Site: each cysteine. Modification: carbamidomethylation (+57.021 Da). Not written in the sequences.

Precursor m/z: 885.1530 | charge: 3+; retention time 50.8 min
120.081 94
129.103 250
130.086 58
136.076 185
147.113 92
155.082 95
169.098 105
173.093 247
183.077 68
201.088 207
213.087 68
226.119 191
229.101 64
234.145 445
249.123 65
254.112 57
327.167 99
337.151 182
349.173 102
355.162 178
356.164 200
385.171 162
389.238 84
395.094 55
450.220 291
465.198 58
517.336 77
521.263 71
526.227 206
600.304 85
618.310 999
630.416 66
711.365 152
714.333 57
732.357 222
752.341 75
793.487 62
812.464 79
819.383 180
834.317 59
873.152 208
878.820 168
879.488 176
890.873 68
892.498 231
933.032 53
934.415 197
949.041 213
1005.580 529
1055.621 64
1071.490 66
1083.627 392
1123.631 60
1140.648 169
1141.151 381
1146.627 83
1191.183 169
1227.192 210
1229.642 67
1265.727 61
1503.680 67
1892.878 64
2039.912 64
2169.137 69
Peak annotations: 147.113 y1, 389.238 y3, 517.336 y4, 630.416 y5, 793.487 y6, 892.498 y14++, 949.041 y15++, 1005.580 y16++, 1083.627 y18++, 1140.648 y19++, 1191.183 y20++, 201.088 b2, 129.103 y1-H2O, 130.086 y1-NH3, 183.077 b2-H2O, 254.112 b3-H2O, 355.162 b4-H2O, 526.227 b6-H2O, 173.093 a2, 878.820 precursor-H2O+++, 136.076 immonium Y, 1141.151 y19++ M+1
Sequence: EAATNGVLLYLDKEDKVYLKLEK via the M+1 peak - fair, 80%; alternatively EAATN[Deamidated]GVLLYLDKEDKVYLKLEK - speculative, 10%
The 1 Da shift has two readings: isotope or deamidation.
Measured neutral mass: 2652.437 Da (M+1 peak)

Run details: Organism of origin: Homo sapiens. Peptides were generated by digestion with trypsin. The fragmentation method was HCD.